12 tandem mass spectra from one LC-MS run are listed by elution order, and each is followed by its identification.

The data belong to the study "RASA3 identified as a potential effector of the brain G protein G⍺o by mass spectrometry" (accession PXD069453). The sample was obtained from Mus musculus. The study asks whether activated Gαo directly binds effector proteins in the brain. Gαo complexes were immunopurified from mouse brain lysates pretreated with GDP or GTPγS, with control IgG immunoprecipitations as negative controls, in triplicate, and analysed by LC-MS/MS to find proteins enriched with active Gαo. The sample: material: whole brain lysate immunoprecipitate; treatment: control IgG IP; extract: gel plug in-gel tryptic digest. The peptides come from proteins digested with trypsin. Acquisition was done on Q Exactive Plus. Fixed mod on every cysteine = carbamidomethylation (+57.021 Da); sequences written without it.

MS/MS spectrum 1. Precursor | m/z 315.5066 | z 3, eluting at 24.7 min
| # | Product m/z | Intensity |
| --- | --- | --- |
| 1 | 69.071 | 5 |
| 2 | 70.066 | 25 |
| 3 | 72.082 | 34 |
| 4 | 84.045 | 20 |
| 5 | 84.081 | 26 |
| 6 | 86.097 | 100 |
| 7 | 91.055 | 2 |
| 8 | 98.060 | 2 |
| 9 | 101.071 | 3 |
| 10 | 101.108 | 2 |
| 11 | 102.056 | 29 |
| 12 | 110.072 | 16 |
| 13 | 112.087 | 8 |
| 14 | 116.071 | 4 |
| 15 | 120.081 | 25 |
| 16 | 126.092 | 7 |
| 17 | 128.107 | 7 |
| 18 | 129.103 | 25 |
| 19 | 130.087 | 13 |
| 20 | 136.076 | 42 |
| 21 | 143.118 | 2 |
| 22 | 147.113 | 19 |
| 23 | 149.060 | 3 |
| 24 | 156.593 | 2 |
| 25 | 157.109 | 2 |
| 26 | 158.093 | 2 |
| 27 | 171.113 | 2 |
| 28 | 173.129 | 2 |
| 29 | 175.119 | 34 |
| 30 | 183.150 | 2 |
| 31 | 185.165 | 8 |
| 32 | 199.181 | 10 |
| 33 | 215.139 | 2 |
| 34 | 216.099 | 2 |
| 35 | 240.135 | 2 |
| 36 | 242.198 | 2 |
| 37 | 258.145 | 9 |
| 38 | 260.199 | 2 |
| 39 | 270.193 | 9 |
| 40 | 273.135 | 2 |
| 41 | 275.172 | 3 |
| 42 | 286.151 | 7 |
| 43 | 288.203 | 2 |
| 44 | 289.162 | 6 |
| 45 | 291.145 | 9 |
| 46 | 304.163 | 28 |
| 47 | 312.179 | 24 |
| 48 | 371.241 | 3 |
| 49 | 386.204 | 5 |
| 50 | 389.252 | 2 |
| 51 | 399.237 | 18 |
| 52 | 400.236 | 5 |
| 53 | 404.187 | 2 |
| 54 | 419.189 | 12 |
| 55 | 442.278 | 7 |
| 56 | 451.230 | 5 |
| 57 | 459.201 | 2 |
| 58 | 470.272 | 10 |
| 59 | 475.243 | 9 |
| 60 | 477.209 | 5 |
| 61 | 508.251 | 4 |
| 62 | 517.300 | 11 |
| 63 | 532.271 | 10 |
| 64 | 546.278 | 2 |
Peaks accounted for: 175.119 (y1), 312.179 (y2), 156.593 (y2^2), 475.243 (y3), 546.278 (y4), 270.193 (b2), 399.237 (b3), 470.272 (b4), 157.109 (y1-H2O), 158.093 (y1-NH3), 242.198 (a2), 371.241 (a3), 442.278 (a4), 84.045 (imm E-H2O), 86.097 (imm L/I), 102.056 (imm E), 110.072 (imm H), 112.087 (imm R-NH3), 136.076 (imm Y)
Shortlist:
* RLEAYHR (confidence 0.99)
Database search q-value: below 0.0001
Taxon: Mus musculus
Precursor neutral mass: 943.498 Da

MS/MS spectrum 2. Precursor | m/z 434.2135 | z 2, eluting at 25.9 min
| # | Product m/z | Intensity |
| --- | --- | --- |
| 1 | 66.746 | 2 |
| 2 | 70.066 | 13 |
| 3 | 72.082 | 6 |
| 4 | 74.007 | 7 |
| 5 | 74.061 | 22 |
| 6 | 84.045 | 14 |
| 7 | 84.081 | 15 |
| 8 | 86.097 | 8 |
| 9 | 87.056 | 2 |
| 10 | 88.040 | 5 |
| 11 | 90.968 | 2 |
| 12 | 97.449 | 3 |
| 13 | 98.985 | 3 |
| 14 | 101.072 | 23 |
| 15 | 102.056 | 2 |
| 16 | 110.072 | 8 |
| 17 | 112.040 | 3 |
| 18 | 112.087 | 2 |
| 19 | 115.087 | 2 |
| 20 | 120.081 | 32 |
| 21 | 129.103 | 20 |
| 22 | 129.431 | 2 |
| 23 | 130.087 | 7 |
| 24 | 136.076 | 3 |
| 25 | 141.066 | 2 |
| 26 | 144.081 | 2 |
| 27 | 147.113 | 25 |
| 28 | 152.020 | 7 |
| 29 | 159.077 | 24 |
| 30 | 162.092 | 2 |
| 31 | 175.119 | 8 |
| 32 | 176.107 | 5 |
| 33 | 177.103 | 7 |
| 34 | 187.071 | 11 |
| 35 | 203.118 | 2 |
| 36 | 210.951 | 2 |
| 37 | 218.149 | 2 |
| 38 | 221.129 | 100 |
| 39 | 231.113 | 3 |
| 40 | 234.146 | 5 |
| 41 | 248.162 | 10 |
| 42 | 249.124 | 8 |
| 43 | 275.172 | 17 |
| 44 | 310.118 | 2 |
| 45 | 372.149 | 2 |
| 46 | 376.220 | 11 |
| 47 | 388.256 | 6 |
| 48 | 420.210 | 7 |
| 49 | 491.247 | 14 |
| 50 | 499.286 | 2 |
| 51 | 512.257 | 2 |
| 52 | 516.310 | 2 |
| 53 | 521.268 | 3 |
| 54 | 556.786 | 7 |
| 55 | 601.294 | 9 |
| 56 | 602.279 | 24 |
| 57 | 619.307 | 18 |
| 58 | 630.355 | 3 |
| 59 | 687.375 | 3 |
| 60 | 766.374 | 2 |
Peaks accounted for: 147.113 (y1), 248.162 (y2), 376.220 (y4), 491.247 (y5), 619.307 (y6), 766.374 (y7), 249.124 (b2), 129.103 (y1-H2O), 130.087 (y1-NH3), 601.294 (y6-H2O), 602.279 (y6-NH3), 231.113 (b2-H2O), 74.061 (a1), 221.129 (a2), 372.149 (int QDGA), 84.045 (imm Q-NH3), 84.081 (imm K-NH3), 88.040 (imm D), 101.072 (imm Q), 120.081 (imm F)
Shortlist:
* TFQDGATK (confidence 0.99)
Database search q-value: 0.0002
Precursor neutral mass: 866.412 Da

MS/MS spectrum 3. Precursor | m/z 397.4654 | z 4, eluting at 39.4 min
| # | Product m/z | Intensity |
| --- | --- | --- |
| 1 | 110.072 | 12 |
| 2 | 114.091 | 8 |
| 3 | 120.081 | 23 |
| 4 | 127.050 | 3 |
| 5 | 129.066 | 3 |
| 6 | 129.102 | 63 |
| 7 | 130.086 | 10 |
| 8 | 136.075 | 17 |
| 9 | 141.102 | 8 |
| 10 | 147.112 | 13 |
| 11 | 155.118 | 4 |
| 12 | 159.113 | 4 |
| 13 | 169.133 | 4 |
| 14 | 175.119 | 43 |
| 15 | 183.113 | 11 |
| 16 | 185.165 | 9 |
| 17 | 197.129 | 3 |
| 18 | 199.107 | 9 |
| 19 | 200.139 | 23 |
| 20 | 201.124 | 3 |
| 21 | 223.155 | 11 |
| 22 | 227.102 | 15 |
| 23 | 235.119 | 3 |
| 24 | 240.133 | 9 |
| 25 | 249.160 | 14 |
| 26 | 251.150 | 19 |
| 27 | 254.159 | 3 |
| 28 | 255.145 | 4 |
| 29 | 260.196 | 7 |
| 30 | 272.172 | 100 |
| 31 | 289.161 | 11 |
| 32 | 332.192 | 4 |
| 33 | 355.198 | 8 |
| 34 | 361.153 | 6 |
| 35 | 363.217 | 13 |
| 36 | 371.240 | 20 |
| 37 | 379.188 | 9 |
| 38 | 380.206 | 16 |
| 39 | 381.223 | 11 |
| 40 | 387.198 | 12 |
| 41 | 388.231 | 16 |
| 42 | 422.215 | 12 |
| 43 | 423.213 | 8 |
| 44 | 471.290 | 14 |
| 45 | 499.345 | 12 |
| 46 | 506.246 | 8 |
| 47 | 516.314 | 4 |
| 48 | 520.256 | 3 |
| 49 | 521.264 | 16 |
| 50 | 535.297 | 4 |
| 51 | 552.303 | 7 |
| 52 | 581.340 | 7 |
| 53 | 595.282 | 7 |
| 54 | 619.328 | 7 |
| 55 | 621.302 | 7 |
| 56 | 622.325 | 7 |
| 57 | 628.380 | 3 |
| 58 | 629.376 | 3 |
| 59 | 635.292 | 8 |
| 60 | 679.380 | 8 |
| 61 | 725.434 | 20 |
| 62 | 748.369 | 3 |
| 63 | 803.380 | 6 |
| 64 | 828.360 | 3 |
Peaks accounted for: 175.119 (y1), 272.172 (y2), 371.240 (y3), 499.345 (y4), 628.380 (y5), 725.434 (y6), 363.217 (y6^2), 254.159 (y2-H2O), 255.145 (y2-NH3), 200.139 (a2), 355.198 (int PEK), 506.246 (int DRPH), 110.072 (imm H)
Shortlist:
* NLDRPHEPEKVPR (confidence 0.99)
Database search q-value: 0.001
Taxon: Mus musculus
Precursor neutral mass: 1585.832 Da

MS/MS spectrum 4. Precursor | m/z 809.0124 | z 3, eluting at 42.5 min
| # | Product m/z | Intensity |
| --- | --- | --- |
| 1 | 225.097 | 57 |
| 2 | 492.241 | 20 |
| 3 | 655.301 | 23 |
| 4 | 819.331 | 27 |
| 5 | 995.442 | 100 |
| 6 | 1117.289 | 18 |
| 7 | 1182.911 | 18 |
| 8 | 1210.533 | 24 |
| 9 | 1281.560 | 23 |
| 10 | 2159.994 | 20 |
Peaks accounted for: 492.241 (y5), 655.301 (y6), 995.442 (y9), 1210.533 (y11), 1281.560 (y12), 225.097 (b2), 819.331 (b8)
Shortlist:
* HSGFSTSDHSTANTPQDYSGNSK (confidence 0.90)
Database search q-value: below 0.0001
Taxon: Mus musculus
Precursor neutral mass: 2424.015 Da

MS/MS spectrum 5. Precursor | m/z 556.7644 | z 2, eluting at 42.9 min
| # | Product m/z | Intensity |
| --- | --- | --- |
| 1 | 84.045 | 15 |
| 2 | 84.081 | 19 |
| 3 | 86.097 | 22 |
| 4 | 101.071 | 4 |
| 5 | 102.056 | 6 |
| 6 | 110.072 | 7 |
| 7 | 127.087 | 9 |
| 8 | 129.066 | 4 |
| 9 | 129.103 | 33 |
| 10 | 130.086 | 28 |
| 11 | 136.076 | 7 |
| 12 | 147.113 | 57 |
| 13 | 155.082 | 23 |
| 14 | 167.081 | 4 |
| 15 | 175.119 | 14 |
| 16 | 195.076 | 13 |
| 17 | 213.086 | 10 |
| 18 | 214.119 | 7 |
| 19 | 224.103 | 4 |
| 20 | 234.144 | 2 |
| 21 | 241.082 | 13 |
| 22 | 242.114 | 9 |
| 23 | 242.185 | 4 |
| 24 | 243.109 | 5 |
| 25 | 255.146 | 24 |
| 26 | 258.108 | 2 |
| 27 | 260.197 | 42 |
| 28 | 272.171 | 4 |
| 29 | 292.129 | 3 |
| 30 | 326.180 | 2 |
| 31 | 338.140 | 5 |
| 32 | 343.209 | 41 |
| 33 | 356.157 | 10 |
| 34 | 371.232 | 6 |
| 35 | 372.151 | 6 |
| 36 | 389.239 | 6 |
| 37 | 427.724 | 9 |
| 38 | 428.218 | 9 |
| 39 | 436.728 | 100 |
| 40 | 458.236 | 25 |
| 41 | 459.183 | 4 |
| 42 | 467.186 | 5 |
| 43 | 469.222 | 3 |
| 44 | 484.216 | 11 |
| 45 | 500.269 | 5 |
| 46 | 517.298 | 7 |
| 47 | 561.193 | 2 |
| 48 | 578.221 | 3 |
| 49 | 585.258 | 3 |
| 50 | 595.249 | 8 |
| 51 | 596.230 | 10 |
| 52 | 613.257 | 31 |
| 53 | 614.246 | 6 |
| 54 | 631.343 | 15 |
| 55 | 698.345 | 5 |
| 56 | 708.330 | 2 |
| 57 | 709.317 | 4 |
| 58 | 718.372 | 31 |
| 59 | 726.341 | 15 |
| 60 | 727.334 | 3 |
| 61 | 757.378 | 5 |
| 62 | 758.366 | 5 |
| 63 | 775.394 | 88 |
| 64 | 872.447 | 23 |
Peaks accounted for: 147.113 (y1), 260.197 (y2), 389.239 (y3), 517.298 (y4), 631.343 (y5), 718.372 (y6), 775.394 (y7), 872.447 (y8), 436.728 (y8^2), 241.082 (b2), 596.230 (b6), 129.103 (y1-H2O), 130.086 (y1-NH3), 242.185 (y2-H2O), 371.232 (y3-H2O), 500.269 (y4-NH3), 757.378 (y7-H2O), 758.366 (y7-NH3), 427.724 (y8-H2O^2), 428.218 (y8-NH3^2), 578.221 (b6-H2O), 84.045 (a1), 213.086 (a2), 127.087 (int PG-CO), 155.082 (int PG), 224.103 (int PGS-H2O), 242.114 (int PGS), 243.109 (int NQ), 258.108 (int QE), 356.157 (int PGSN), 372.151 (int NQE), 459.183 (int SNQE), 484.216 (int PGSNQ), 613.257 (int PGSNQE), 84.081 (imm K-NH3), 86.097 (imm L/I), 101.071 (imm Q), 102.056 (imm E)
Shortlist:
* (pyro)-QEPGSNQEIK (confidence 0.99)
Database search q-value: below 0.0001
Precursor neutral mass: 1111.514 Da

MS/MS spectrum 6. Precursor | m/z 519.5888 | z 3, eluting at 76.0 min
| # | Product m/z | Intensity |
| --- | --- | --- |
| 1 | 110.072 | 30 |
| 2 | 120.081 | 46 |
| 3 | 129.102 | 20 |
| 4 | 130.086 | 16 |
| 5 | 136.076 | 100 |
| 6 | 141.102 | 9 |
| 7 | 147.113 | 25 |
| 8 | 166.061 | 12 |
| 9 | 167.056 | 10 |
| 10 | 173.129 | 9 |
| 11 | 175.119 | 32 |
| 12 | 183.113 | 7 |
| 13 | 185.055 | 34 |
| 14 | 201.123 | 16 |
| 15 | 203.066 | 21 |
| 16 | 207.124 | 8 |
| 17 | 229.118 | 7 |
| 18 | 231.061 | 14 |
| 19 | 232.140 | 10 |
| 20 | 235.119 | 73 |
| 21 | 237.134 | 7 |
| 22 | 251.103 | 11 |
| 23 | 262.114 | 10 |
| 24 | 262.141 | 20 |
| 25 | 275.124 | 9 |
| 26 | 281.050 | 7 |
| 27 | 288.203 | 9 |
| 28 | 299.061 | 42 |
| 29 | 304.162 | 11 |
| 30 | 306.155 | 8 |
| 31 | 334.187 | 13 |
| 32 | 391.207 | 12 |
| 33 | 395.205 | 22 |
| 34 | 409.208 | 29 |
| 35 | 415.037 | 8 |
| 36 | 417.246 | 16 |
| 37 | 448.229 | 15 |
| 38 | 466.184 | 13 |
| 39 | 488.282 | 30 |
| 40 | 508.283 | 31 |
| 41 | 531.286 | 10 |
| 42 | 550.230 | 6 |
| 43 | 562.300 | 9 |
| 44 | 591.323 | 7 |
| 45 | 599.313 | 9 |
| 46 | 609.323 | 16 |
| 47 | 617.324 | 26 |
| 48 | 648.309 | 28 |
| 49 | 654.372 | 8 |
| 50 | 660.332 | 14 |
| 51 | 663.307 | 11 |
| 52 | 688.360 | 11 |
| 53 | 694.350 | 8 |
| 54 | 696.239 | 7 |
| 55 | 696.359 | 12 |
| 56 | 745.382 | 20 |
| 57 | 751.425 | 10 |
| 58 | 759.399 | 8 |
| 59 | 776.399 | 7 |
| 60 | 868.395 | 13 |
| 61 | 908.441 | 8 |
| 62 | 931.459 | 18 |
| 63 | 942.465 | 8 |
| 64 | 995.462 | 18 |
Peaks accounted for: 175.119 (y1), 232.140 (y2), 395.205 (y3), 508.283 (y4), 995.462 (y8), 229.118 (b2), 562.300 (b5), 663.307 (b11^2), 591.323 (y5-CH4SO), 931.459 (y8-CH4SO), 201.123 (a2), 334.187 (int PHV), 448.229 (int HVPN), 110.072 (imm H), 136.076 (imm Y)
Shortlist:
* IDPHVPNEM(ox)LYGR (confidence 0.99)
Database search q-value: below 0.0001
Taxon: Mus musculus
Precursor neutral mass: 1555.745 Da
Likely interfering peptide: DDPHACYSTVFDK/3 at m/z 518.89, with 147.113 (y1), 231.061 (b2), 262.141 (y2), 409.208 (y3), 609.323 (y5), 696.239 (b6), 696.359 (y6)

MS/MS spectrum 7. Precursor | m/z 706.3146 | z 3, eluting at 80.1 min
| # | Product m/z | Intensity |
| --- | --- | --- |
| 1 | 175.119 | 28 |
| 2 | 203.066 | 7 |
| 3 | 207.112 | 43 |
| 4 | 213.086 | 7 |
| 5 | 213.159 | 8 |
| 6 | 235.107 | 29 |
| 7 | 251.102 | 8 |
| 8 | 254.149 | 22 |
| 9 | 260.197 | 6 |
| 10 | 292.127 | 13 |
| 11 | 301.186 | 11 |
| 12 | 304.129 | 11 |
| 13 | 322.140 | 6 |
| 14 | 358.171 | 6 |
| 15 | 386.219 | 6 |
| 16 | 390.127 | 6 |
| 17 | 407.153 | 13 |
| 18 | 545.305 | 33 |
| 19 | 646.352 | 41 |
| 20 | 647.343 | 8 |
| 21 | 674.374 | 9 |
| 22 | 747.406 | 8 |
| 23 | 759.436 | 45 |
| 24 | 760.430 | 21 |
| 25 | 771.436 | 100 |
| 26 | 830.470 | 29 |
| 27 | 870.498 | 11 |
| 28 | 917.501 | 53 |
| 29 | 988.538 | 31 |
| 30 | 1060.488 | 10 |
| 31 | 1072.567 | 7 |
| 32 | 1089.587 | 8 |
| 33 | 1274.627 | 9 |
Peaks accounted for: 175.119 (y1), 674.374 (y5), 771.436 (y6), 386.219 (y6^2), 870.498 (y7), 1072.567 (y9), 1274.627 (y11), 322.140 (b3), 304.129 (b3-H2O), 407.153 (int YQD)
Shortlist:
* SAYQDYDSDSDVPEELKR (confidence 0.90)
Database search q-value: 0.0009
Taxon: Mus musculus
Precursor neutral mass: 2115.922 Da

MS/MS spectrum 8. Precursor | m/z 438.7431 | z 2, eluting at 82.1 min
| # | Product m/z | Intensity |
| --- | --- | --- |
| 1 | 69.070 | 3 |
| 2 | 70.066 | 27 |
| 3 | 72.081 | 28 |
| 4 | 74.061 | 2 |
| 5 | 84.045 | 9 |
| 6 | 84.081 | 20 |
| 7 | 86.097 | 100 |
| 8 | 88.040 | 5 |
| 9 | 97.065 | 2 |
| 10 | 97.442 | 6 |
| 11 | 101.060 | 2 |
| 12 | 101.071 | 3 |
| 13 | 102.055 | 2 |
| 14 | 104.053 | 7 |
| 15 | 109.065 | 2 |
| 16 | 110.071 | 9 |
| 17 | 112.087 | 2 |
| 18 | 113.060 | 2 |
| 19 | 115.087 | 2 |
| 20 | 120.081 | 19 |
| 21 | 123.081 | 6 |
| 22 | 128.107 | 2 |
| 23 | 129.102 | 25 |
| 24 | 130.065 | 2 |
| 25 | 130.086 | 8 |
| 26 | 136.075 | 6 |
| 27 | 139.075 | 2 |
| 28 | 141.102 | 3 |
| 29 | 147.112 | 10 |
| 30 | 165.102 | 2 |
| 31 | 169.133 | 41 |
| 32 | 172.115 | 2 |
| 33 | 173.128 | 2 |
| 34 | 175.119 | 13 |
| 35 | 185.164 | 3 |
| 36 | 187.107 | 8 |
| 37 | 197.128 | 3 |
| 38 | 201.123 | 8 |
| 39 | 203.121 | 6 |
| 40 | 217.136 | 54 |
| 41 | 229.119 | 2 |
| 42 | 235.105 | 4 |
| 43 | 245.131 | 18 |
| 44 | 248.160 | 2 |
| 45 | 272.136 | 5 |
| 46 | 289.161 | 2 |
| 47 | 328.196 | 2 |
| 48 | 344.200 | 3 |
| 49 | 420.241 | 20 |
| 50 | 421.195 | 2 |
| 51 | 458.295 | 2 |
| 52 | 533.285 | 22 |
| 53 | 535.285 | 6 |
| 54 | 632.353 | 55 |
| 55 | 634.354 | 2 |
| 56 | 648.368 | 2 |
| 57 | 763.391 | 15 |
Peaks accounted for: 175.119 (y1), 289.161 (y2), 533.285 (y4), 632.353 (y5), 763.391 (y6), 245.131 (b2), 344.200 (b3), 272.136 (y2-NH3), 217.136 (a2), 72.081 (imm V), 86.097 (imm L/I), 104.053 (imm M), 112.087 (imm R-NH3)
Shortlist:
* IMVLMNR (confidence 0.90)
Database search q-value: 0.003
Taxon: Mus musculus
Precursor neutral mass: 875.472 Da

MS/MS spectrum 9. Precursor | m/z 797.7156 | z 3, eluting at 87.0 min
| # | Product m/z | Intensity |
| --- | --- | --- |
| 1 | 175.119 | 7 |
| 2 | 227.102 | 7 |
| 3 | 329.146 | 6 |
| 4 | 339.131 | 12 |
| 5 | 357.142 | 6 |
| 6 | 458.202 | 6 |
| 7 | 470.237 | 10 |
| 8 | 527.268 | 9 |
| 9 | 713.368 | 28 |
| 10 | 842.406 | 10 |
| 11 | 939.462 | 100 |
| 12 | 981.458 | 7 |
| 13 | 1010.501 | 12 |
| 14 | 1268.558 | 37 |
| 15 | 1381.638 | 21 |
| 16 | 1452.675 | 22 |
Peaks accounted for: 175.119 (y1), 527.268 (y4), 713.368 (y6), 842.406 (y7), 939.462 (y8), 470.237 (y8^2), 1010.501 (y9), 357.142 (b4), 981.458 (b10), 1268.558 (b13), 1381.638 (b14), 1452.675 (b15), 339.131 (b4-H2O), 329.146 (a4), 227.102 (int PE)
Shortlist:
* (pyro)-QSASFGSPVHSEALAPESVSHQR (confidence 0.90)
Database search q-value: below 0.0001
Taxon: Mus musculus
Precursor neutral mass: 2390.125 Da

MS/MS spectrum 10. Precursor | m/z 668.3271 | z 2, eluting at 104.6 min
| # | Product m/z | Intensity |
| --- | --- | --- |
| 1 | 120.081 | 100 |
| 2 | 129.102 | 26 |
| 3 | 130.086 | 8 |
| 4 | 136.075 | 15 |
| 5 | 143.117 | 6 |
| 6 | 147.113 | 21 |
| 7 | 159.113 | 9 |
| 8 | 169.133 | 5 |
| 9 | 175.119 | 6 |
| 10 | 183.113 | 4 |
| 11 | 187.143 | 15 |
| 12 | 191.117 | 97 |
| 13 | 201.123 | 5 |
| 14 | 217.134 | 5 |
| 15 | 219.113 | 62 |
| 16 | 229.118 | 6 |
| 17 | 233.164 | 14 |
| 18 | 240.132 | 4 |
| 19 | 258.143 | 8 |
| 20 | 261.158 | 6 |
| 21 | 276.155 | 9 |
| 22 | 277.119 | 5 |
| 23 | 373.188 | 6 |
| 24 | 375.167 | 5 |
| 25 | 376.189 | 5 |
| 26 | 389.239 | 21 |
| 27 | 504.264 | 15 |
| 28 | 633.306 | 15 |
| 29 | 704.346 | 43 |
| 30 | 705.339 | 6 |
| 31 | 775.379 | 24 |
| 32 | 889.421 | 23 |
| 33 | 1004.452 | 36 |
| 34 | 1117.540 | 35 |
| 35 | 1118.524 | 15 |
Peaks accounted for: 147.113 (y1), 276.155 (y2), 389.239 (y3), 504.264 (y4), 633.306 (y5), 704.346 (y6), 775.379 (y7), 889.421 (y8), 1004.452 (y9), 1117.540 (y10), 219.113 (b2), 129.102 (y1-H2O), 130.086 (y1-NH3), 258.143 (y2-H2O), 191.117 (a2), 201.123 (int LD-CO), 229.118 (int LD), 233.164 (int FL-CO), 261.158 (int FL), 376.189 (int FLD), 120.081 (imm F)
Shortlist:
* AFLDNAAEDLEK (confidence 0.99)
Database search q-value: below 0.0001
Taxon: Mus musculus
Precursor neutral mass: 1334.640 Da

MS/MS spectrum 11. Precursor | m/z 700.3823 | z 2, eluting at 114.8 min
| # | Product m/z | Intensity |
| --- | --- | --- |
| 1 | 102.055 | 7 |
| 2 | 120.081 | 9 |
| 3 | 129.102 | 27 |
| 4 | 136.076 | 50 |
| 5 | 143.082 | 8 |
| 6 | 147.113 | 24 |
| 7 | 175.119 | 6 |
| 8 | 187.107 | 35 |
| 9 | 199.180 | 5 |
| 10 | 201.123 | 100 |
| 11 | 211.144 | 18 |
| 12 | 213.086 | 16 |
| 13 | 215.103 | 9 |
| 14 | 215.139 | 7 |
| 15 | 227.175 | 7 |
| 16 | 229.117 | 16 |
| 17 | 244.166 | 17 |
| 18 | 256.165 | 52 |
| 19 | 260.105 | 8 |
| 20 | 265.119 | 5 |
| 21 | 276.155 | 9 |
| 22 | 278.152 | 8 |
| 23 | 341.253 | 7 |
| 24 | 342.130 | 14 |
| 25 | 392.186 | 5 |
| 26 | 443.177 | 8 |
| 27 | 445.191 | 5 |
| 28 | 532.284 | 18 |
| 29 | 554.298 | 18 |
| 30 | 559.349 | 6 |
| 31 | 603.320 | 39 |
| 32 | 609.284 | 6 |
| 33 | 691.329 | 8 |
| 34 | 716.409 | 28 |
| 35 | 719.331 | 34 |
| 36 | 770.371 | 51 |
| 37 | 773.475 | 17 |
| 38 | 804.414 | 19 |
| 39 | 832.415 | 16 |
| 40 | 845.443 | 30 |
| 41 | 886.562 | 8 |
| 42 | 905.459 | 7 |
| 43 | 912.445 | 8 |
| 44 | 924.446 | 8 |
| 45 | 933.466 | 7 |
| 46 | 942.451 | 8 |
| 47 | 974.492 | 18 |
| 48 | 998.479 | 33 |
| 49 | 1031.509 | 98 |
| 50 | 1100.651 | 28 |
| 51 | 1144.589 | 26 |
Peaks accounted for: 175.119 (y1), 532.284 (y6), 603.320 (y7), 716.409 (y8), 845.443 (y9), 974.492 (y10), 1031.509 (y11), 1144.589 (y12), 143.082 (b2), 256.165 (b3), 102.055 (imm E)
Shortlist:
* AALLGEELASAAGAR (confidence 0.99)
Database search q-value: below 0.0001
Taxon: Mus musculus
Precursor neutral mass: 1398.750 Da

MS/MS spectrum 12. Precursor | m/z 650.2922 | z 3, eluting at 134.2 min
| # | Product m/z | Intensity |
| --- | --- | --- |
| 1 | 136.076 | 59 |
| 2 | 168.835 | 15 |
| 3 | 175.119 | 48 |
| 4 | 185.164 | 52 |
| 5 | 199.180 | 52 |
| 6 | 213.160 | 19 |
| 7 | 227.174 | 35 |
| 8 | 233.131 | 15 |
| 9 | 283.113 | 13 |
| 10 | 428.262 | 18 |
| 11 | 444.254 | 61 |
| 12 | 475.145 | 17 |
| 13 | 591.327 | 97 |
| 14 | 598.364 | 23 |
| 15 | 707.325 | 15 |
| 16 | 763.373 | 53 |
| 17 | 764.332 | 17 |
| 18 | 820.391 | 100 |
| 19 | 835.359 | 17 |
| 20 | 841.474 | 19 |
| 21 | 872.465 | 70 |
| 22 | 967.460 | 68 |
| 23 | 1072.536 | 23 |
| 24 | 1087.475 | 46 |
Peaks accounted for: 175.119 (y1), 444.254 (y4), 591.327 (y5), 763.373 (y7), 820.391 (y8), 967.460 (y9), 764.332 (b7), 835.359 (b8), 233.131 (a2), 136.076 (imm Y)
Shortlist:
* YPDSMLGAM(ox)FGGDFPTAR (confidence 0.85)
* YPDSM(ox)LGAMFGGDFPTAR (confidence 0.05)
Localization is not certain.
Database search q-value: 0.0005
Taxon: Mus musculus
Precursor neutral mass: 1947.855 Da